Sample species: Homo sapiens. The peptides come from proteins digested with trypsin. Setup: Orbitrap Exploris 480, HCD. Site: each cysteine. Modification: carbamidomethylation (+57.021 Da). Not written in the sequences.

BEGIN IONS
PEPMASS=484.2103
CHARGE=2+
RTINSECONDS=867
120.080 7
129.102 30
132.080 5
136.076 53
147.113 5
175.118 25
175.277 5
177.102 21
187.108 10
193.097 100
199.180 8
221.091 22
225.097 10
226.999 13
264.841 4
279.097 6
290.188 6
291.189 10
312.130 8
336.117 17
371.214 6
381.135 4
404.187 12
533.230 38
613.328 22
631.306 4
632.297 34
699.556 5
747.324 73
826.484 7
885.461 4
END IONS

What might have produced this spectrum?
GYDVENDR
Match probability: 99%
Other candidates: n/a

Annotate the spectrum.
136.076: imm Y
175.118: y1
193.097: a2
221.091: b2
279.097: int YD
336.117: b3
404.187: y3
533.230: y4
632.297: y5
747.324: y6

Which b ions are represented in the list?
b2 and b3.

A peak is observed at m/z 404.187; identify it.
The m/z 404.187 peak is y3, meaning the last 3 residues (NDR), charge 1+.